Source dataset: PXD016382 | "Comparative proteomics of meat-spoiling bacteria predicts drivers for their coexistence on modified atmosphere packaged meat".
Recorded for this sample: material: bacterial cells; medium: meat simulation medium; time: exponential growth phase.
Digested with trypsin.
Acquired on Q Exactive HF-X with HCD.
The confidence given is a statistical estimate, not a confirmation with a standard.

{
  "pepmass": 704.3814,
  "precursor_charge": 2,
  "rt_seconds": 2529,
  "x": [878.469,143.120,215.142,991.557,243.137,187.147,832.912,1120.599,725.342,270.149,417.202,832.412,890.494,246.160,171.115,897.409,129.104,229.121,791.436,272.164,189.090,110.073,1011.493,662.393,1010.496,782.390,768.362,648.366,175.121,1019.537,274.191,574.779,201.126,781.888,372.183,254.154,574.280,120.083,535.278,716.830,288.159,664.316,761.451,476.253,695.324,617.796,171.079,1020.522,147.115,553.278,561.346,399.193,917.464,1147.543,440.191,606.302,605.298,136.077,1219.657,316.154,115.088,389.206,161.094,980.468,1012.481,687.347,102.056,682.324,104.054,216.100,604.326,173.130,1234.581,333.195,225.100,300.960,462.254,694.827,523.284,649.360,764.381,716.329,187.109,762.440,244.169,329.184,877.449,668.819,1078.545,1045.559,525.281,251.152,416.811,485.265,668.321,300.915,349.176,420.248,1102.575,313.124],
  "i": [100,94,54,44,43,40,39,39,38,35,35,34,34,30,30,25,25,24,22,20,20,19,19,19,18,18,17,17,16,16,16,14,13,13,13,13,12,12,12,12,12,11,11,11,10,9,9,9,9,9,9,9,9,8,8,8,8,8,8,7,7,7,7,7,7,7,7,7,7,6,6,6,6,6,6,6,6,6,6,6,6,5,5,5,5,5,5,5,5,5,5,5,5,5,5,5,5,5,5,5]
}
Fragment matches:
175.12  y1 +R
246.16  y2 +A
561.35  y5 +TTL
662.39  y6 +T
791.44  y7 +E
878.47  y8 +S
991.56  y9 +I
1120.60  y10 +E
1219.66  y11 +V
189.09  b2 +TS
288.16  b3 +V
417.20  b4 +E
171.08  b2-H2O
270.15  b3-H2O
399.19  b4-H2O
161.09  a2
389.21  a4
316.15  internal SVE
102.06  Imm-E
Proposed peptide: TSVEISETTTLAR
Posterior probability: 99%
PTMs: none
Elemental formula: C58H102N16O24
Calculated mass: 1406.7253 Da
Mass error: +16.3 ppm
Intensity explained: 28%
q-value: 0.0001
Protein's organism: Leuconostoc gasicomitatum
Stretches of unproven order: T1-S2, T9-L11